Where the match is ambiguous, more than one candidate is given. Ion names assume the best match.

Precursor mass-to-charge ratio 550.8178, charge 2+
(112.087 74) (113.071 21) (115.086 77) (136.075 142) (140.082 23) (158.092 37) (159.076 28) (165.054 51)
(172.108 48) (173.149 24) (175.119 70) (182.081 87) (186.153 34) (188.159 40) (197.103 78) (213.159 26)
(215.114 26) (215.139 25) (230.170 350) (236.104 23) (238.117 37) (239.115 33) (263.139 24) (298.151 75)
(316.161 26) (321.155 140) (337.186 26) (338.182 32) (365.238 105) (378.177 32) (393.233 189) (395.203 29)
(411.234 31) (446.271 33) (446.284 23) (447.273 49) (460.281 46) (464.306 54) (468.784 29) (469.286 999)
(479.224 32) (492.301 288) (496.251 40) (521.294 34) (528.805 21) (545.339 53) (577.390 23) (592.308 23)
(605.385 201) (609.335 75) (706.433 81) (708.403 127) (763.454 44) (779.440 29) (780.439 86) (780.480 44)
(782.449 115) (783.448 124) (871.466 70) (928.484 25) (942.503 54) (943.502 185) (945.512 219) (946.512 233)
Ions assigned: 112.087 immonium R-NH3, 136.075 immonium Y, 182.081 y(1), 230.170 intact tag, 321.155 y(2)-NH3, 338.182 y(2), 365.238 a(1), 378.177 y(3)-NH3, 393.233 b(1), 395.203 y(3), 460.281 b(6)²⁺, 464.306 a(2), 479.224 y(4)-NH3, 492.301 b(2), 496.251 y(4), 577.390 a(3), 592.308 y(5)-NH3, 605.385 b(3), 609.335 y(5), 706.433 b(4), 708.403 y(6), 763.454 b(5)
Best hit: [TMT6plex]-YVLTGRY (0.99)
Mods: a TMT 6/10/11-plex tag on the N-terminus
Molecular formula: C49[13C]4H82N11[15N]O13
Error: -1.7 ppm
Cleavages seen: 6 of 6
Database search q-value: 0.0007
Source protein: Streptavidin (P22629)
Position in protein: 78-84
Species: Streptomyces avidinii
Specificity: one end was not made by the enzyme

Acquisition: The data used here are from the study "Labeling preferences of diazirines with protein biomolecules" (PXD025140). organism=Homo sapiens. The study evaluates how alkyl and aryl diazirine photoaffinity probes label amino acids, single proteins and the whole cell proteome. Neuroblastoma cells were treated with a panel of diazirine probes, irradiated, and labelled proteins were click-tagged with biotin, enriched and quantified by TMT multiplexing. Recorded for this sample: strain: SK-N-SH; material: cells; extract: streptavidin enrichment of probe-labelled proteins, tryptic peptides; fraction: fraction 3. Proteins were digested with trypsin. Acquisition: HCD on Orbitrap Fusion.